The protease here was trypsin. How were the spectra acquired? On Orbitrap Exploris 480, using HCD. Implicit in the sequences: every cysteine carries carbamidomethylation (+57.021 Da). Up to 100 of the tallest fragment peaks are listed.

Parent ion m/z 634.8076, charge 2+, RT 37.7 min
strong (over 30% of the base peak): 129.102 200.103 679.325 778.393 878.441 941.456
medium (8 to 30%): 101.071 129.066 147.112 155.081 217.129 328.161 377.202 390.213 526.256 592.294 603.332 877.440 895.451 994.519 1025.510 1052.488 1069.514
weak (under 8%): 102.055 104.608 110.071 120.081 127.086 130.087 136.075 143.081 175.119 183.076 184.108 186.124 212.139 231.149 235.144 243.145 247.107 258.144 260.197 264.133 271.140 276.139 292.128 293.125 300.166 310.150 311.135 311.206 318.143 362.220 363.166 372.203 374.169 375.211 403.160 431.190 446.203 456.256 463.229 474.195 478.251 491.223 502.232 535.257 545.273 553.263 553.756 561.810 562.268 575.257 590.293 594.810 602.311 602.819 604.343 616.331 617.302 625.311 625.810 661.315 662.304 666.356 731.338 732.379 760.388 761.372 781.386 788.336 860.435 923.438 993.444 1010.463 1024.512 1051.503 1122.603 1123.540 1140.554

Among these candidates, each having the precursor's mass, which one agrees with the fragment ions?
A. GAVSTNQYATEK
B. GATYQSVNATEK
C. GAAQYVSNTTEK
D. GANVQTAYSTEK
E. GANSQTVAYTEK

The answer is C. Matching the b and y ions to the spectrum gives 5 for A, 5 for B, 15 for C, 5 for D and 5 for E.

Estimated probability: 99%
Assigned peaks: 101.071 a2, 102.055 immonium E, 129.066 b2, 129.102 y1-H2O, 130.087 y1-NH3, 136.075 immonium Y, 143.081 internal AA, 147.112 y1, 200.103 b3, 258.144 y2-H2O, 264.133 internal QY-CO, 271.140 internal AAQ, 292.128 internal QY, 300.166 a4, 310.150 b4-H2O, 311.135 b4-NH3, 328.161 b4, 363.166 internal AQY, 377.202 y3, 463.229 a5, 474.195 b5-NH3, 478.251 y4, 491.223 b5, 526.256 y9-H2O^2+, 535.257 y9^2+, 562.268 y10-NH3^2+, 590.293 b6, 592.294 y5, 661.315 y6-H2O, 662.304 y6-NH3, 679.325 y6, 760.388 y7-H2O, 761.372 y7-NH3, 778.393 y7, 923.438 y8-H2O, 941.456 y8, 1051.503 y9-H2O, 1052.488 y9-NH3, 1069.514 y9, 1140.554 y10
Probable second peptide in the scan: M[Oxidation]KVYQTNEIK, 2+, precursor 635.33. Ions: 260.197 y2, 276.139 b2, 895.451 y7, 994.519 y8, 1010.463 b8, 1123.540 b9